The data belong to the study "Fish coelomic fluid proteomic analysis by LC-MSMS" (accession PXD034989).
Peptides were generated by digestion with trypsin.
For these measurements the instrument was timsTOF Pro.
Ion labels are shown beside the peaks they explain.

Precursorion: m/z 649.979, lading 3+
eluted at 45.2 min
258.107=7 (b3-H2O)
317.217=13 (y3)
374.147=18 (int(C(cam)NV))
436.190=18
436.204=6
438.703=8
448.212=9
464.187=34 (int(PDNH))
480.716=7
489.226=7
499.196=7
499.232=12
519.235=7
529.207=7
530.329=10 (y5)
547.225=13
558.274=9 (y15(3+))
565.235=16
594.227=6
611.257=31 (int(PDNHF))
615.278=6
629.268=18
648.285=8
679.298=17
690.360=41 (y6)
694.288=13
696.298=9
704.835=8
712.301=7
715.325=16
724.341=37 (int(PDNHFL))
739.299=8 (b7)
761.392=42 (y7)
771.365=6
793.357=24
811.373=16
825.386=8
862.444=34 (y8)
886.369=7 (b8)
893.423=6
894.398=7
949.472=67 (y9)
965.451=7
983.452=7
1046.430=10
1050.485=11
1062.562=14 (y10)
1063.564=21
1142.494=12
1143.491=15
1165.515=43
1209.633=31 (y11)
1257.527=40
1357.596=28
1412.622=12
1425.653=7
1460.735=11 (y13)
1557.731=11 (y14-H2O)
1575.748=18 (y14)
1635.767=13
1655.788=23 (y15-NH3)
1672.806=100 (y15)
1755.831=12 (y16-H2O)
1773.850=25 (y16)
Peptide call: SSTPDNHFLSTAC(cam)NVAVK - 99%
Modifications: carbamidomethylation on C13; Chemical formula: C82H130N24O29S; Theoretical neutral mass: 1946.9156 Da; Backbone bonds with an ion: 12 of 17; Order not shown by the fragments: N6-H7, N14-V15, A16-K18